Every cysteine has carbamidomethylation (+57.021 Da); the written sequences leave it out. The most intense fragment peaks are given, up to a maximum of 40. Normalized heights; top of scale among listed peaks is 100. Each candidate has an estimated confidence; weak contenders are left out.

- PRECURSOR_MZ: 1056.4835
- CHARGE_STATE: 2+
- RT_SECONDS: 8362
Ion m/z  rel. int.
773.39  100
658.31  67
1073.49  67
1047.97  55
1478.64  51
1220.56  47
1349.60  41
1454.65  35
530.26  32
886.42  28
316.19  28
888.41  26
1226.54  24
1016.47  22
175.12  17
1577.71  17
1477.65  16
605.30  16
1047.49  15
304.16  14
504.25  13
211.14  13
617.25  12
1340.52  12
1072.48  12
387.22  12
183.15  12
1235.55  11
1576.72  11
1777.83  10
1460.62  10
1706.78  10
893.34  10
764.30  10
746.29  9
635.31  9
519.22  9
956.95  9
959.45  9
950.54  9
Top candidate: KGQAEVQNYADIDGAPEER and a sodium ion in place of a proton (+21.982 Da), position not fixed by the fragments [fairly confident, 90%]
Precursor neutral mass: 2110.952 Da
Marked peaks: 658.31 [y6], 1047.97 [precursor-NH3++], 1349.60 [y12], 1454.65 [b13], 530.26 [y4], 886.42 [y8], 1226.54 [b11], 175.12 [y1], 1577.71 [y14 iso1], 1477.65 [y13], 304.16 [y2], 1072.48 [y10], 1235.55 [y11], 1576.72 [y14], 1460.62 [y13-NH3], 635.31 [b6], 519.22 [b5-NH3]

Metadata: Peptides were generated by digestion with trypsin. Note that the data were acquired on Q Exactive with HCD fragmentation.